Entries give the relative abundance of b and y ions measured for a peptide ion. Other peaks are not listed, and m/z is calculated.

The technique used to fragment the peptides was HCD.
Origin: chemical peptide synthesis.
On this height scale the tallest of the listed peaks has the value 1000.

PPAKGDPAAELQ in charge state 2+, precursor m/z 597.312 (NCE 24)
147.08; 666 [y1]
195.11; 4 [b2]
260.16; 463 [y2]
266.15; 8 [b3]
367.70; 7 [b8^2]
389.20; 57 [y3]
394.24; 31 [b4]
403.21; 43 [b9^2]
460.24; 47 [y4]
467.74; 626 [b10^2]
500.26; 6 [y10^2]
524.28; 1000 [b11^2]
548.79; 60 [y11^2]
566.29; 210 [b6]
628.33; 126 [y6]
663.35; 5 [b7]
734.38; 76 [b8]
800.38; 7 [y8]
805.42; 145 [b9]
934.46; 459 [b10]
999.51; 8 [y10]
1047.55; 476 [b11]
1096.56; 25 [y11]

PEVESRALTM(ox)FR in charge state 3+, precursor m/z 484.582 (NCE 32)
175.12; 99 [y1]
227.10; 391 [b2]
322.19; 37 [y2]
326.17; 49 [b3]
349.68; 26 [b6^2]
385.20; 8 [b7^2]
441.74; 7 [b8^2]
455.21; 31 [b4]
469.22; 9 [y3]
492.26; 21 [b9^2]
499.27; 323 [y8^2]
563.79; 216 [y9^2]
565.78; 7 [b10^2]
570.27; 60 [y4]
613.32; 896 [y10^2]
677.84; 1000 [y11^2]
683.35; 37 [y5]
698.35; 11 [b6]
754.39; 56 [y6]

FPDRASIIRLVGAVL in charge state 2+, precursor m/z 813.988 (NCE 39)
132.10; 171 [y1]
231.17; 190 [y2]
245.13; 101 [b2]
360.16; 79 [b3]
394.21; 45 [b7^2]
516.26; 180 [b4]
528.80; 291 [b9^2]
634.41; 1000 [y12^2]
663.39; 61 [b12^2]
674.33; 65 [b6]
691.93; 97 [y13^2]
698.91; 204 [b13^2]
727.48; 113 [y7]
740.45; 205 [y14^2]
748.44; 147 [b14^2]
787.41; 214 [b7]
840.57; 115 [y8]
900.49; 120 [b8]
953.65; 83 [y9]
1111.72; 409 [y11]

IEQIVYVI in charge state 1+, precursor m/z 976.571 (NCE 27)
243.13; 103 [b2]
371.19; 1000 [b3]
484.28; 456 [b4]
583.34; 317 [b5]
746.41; 352 [b6]
845.48; 91 [b7]

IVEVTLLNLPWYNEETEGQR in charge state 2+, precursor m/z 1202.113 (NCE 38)
175.12; 188 [y1]
213.16; 476 [b2]
303.18; 34 [y2]
342.20; 563 [b3]
360.20; 471 [y3]
441.27; 134 [b4]
489.24; 89 [y4]
542.32; 237 [b5]
590.29; 285 [y5]
655.40; 168 [b6]
704.81; 17 [y11^2]
719.33; 197 [y6]
768.49; 39 [b7]
848.37; 81 [y7]
882.53; 34 [b8]
962.42; 147 [y8]
995.61; 54 [b9]
1125.48; 133 [y9]
1311.56; 66 [y10]
1408.61; 1000 [y11]
1521.70; 88 [y12]
1635.74; 105 [y13]
1748.82; 46 [y14]

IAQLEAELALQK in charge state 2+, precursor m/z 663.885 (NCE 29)
147.11; 128 [y1]
185.13; 401 [b2]
275.17; 222 [y2]
313.19; 997 [b3]
386.73; 4 [y7^2]
388.26; 310 [y3]
426.27; 141 [b4]
459.29; 400 [y4]
507.80; 17 [y9^2]
555.31; 77 [b5]
571.82; 86 [y10^2]
572.38; 317 [y5]
607.34; 28 [y11^2]
626.35; 65 [b6]
701.42; 346 [y6]
755.39; 121 [b7]
772.46; 766 [y7]
868.48; 68 [b8]
901.50; 1000 [y8]
939.51; 45 [b9]
1014.58; 870 [y9]
1052.60; 5 [b10]
1142.64; 194 [y10]
1213.68; 164 [y11]

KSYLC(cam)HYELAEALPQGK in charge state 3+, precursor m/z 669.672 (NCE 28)
147.11; 125 [y1]
204.13; 167 [y2]
395.19; 198 [b6^2]
429.25; 1000 [y4]
476.72; 76 [b7^2]
541.24; 856 [b8^2]
542.33; 203 [y5]
597.78; 534 [b9^2]
613.37; 273 [y6]
633.30; 507 [b10^2]
652.31; 77 [b5]
678.35; 86 [y12^2]
697.82; 372 [b11^2]
733.34; 389 [b12^2]
742.41; 322 [y7]
758.37; 138 [y13^2]
789.37; 249 [b6]
789.88; 258 [b13^2]
813.45; 429 [y8]
896.44; 201 [y15^2]
926.53; 237 [y9]
939.96; 307 [y16^2]
1055.57; 193 [y10]
1081.48; 79 [b8]

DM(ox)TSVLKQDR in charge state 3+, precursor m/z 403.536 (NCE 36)
175.12; 830 [y1]
263.07; 104 [b2]
273.65; 141 [y4^2]
290.15; 211 [y2]
330.20; 331 [y5^2]
379.73; 120 [y6^2]
418.20; 1000 [y3]
423.25; 153 [y7^2]
473.77; 27 [y8^2]
546.30; 938 [y4]
659.38; 842 [y5]
758.45; 150 [y6]
845.48; 146 [y7]

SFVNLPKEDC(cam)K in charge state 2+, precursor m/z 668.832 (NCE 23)
147.11; 67 [y1]
235.11; 396 [b2]
307.14; 749 [y2]
334.18; 176 [b3]
388.68; 6 [y6^2]
422.17; 71 [y3]
445.23; 13 [y7^2]
448.22; 200 [b4]
502.25; 196 [y8^2]
551.21; 49 [y4]
551.78; 512 [y9^2]
561.30; 234 [b5]
595.78; 8 [b10^2]
625.32; 85 [y10^2]
679.31; 31 [y5]
776.36; 1000 [y6]
889.44; 182 [y7]
915.49; 42 [b8]
1003.49; 368 [y8]
1030.52; 573 [b9]
1102.56; 147 [y9]
1190.55; 52 [b10]

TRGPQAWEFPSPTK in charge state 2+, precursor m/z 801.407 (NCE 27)
147.11; 113 [y1]
248.16; 44 [y2]
258.16; 138 [b2]
345.21; 873 [y3]
432.25; 97 [y4]
463.73; 43 [b8^2]
529.30; 737 [y5]
537.26; 50 [b9^2]
540.29; 38 [b5]
611.33; 84 [b6]
676.37; 562 [y6]
728.35; 47 [b13^2]
797.41; 152 [b7]
805.41; 108 [y7]
926.45; 680 [b8]
991.49; 138 [y8]
1062.53; 50 [y9]
1073.52; 1000 [b9]
1257.60; 663 [b11]
1287.64; 34 [y11]
1344.66; 165 [y12]
1455.70; 56 [b13]

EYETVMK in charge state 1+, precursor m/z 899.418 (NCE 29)
278.15; 549 [y2]
478.27; 361 [y4]
523.20; 329 [b4]
622.27; 1000 [b5]

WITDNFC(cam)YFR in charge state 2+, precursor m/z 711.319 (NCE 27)
175.12; 35 [y1]
300.17; 146 [b2]
322.19; 39 [y2]
401.22; 27 [b3]
485.25; 51 [y3]
516.25; 13 [b4]
561.74; 16 [y8^2]
618.28; 7 [y9^2]
630.29; 3 [b5]
645.28; 97 [y4]
777.36; 8 [b6]
792.35; 87 [y5]
906.39; 123 [y6]
1021.42; 140 [y7]
1122.47; 1000 [y8]
1235.55; 96 [y9]

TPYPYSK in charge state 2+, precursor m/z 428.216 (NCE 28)
147.11; 81 [y1]
199.11; 167 [b2]
234.14; 71 [y2]
247.63; 16 [y4^2]
329.17; 88 [y5^2]
362.17; 57 [b3]
377.69; 1000 [y6^2]
397.21; 63 [y3]
494.26; 716 [y4]
622.29; 21 [b5]
657.32; 432 [y5]
709.32; 18 [b6]
754.38; 203 [y6]

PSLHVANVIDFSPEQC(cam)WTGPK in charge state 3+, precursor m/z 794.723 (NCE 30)
147.11; 48 [y1]
185.09; 42 [b2]
244.17; 89 [y2]
301.19; 152 [y3]
303.17; 17 [b6^2]
360.20; 194 [b7^2]
402.23; 138 [y4]
409.73; 312 [b8^2]
435.24; 145 [b4]
438.71; 16 [y7^2]
466.27; 41 [b9^2]
523.79; 683 [b10^2]
534.30; 176 [b5]
551.75; 932 [y9^2]
588.31; 133 [y5]
595.27; 181 [y10^2]
597.32; 40 [b11^2]
605.34; 104 [b6]
640.84; 63 [b12^2]
689.36; 29 [b13^2]
719.38; 284 [b7]
748.34; 184 [y6]
818.45; 523 [b8]
876.40; 203 [y7]
931.54; 149 [b9]
1005.45; 155 [y8]
1046.56; 377 [b10]
1102.50; 1000 [y9]
1189.53; 234 [y10]
1193.63; 74 [b11]
1280.66; 127 [b12]
1336.60; 64 [y11]
1451.63; 122 [y12]